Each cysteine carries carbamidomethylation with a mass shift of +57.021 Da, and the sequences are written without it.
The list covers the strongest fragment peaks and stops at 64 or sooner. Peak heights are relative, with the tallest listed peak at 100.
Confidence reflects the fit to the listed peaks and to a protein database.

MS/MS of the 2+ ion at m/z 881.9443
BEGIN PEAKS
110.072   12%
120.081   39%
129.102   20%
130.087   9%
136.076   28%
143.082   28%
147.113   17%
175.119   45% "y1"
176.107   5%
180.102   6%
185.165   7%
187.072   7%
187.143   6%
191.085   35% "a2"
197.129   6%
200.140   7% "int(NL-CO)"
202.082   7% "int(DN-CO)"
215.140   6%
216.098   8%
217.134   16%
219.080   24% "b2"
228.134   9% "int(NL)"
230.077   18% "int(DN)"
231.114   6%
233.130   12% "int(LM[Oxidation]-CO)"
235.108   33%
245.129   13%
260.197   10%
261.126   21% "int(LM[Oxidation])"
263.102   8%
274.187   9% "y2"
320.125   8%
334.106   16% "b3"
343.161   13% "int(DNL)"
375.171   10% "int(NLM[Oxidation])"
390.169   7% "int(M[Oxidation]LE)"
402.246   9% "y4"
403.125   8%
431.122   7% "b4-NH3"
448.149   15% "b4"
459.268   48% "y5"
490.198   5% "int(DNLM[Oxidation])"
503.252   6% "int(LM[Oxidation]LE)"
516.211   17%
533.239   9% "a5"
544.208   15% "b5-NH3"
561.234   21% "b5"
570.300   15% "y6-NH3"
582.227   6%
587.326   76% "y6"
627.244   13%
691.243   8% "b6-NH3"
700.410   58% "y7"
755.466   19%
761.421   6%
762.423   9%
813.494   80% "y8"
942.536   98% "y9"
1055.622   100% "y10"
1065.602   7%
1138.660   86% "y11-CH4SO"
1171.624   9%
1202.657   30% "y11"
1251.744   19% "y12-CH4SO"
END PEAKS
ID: SMDNLM[Oxidation]LELIQGGAVR
Assignment confidence: very strong, 99%
Elemental formula: C73H127N21O25S2 | Share of listed intensity explained: 70% | Bond coverage: 13 of 15 | Neutral mass: 1761.874 Da | Residues whose order the peaks leave open: S1-M2, G13-A14

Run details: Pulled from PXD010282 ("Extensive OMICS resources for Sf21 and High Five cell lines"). Organisms in this study: Spodoptera frugiperda and Trichoplusia ni. Experimental condition: strain: Sf21; material: cells; extract: tryptic peptides, high pH reversed-phase prefractionated; method: MaxQuant Andromeda peak list, HCD FTMS. The peptides come from proteins digested with trypsin. Note that fragments of known charge are reported as if singly charged.